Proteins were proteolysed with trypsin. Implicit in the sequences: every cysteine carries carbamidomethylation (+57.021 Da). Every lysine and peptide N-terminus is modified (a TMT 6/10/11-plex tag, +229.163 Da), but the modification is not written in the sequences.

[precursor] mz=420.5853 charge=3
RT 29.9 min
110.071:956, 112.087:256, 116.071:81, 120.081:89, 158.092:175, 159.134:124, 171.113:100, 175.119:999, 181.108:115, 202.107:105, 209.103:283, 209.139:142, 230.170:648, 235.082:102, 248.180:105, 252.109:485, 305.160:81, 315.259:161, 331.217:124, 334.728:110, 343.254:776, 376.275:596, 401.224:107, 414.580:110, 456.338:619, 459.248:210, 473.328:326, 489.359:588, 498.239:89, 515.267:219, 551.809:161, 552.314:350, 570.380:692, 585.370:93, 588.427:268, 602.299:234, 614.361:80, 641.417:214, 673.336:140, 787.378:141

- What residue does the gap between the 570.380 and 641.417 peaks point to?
  Subtraction gives 71.037, which matches the residue mass of alanine (A) (71.037).

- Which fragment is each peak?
  175.119 = y1 | 331.217 = y2 | 459.248 = y8++ | 343.254 = b1 | 456.338 = b2 | 570.380 = b3 | 641.417 = b4 | 158.092 = y1-NH3 | 401.224 = y3-NH3 | 515.267 = y4-NH3 | 602.299 = y5-NH3 | 673.336 = y6-NH3 | 787.378 = y7-NH3 | 315.259 = a1 | 414.580 = precursor-H2O+++ | 112.087 = R-NH3 immonium | 230.170 = intact tag

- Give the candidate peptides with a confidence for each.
  LLNASNSRR, confident